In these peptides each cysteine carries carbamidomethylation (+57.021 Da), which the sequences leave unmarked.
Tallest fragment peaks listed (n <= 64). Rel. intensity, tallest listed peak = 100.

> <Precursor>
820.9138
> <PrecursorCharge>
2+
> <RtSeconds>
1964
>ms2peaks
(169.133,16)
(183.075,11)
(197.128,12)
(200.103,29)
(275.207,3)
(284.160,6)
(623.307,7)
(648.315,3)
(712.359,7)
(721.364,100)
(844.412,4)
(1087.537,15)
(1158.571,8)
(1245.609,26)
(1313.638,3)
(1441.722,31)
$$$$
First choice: AQPVSAGSVSSEHEKK, probability 90%
Modified residues: none
Theoretical neutral mass: 1639.8166 Da
Precursor error: -2.1 ppm
Matched intensity: 98%
Bond coverage: 6 of 15
Source protein: 2-oxoglutarate dehydrogenase E1 component (sucA, Q88FA9)
Annotated peaks:
169.133  internal PV-CO
183.075  b2-NH3
197.128  internal PV
200.103  b2
275.207  y2
284.160  internal PVS
623.307  y12++
712.359  y14-H2O++
721.364  y14++
844.412  y7
1087.537  y10
1158.571  y11
1245.609  y12
1441.722  y14

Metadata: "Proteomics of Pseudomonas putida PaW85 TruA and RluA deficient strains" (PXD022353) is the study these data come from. The sample was prepared from Pseudomonas putida KT2440. The sample: strain: PaW85 (KT2440 isogenic); material: whole cells; genotype: rluA deletion; medium: M9 glucose + casamino acids; time: mid-log phase. The digest was prepared with trypsin. Mass spectrometer: LTQ Orbitrap XL.